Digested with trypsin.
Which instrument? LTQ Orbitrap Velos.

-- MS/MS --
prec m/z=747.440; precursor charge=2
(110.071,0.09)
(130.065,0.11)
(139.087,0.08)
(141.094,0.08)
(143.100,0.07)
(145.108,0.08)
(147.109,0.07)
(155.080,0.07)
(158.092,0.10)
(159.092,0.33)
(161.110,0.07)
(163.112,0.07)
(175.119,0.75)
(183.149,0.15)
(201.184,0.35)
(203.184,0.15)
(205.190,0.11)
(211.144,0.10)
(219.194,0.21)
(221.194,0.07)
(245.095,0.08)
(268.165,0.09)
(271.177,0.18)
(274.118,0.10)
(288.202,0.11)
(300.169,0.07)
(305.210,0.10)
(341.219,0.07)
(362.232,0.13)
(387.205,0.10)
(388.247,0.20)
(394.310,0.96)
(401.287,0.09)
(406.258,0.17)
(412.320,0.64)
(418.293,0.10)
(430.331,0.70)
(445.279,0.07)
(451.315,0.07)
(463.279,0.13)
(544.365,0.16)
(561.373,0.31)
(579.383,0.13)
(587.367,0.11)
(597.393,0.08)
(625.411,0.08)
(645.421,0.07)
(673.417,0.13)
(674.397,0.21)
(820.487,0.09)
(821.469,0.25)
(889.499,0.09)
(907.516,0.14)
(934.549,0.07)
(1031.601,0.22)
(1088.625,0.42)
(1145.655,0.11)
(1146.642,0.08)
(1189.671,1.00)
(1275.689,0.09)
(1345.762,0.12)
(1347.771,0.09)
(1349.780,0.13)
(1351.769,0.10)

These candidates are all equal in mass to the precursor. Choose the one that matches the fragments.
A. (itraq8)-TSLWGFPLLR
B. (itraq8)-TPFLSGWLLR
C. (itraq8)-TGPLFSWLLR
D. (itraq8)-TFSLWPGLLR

The answer is (itraq8)-TGPLFSWLLR, option C. b and y ions matched to peaks: 6 for A, 7 for B, 14 for C and 5 for D.

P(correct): 0.99
Fragment matches:
| m/z | ion |
|---|---|
| 175.119 | y1 +R |
| 288.202 | y2 +L |
| 401.287 | y3 +L |
| 587.367 | y4 +W |
| 674.397 | y5 +S |
| 821.469 | y6 +F |
| 934.549 | y7 +L |
| 1031.601 | y8 +P |
| 1088.625 | y9 +G |
| 406.258 | b1 +(itraq8)-T |
| 463.279 | b2 +G |
| 673.417 | b4 +PL |
| 820.487 | b5 +F |
| 907.516 | b6 +S |
| 158.092 | y1-17 |
| 271.177 | y2-17 |
| 889.499 | b6-18 |
| 645.421 | a4 |
| 268.165 | int(GPL) |
| 387.205 | int(SWL) |
| 159.092 | imm W |
| 305.210 | whole tag |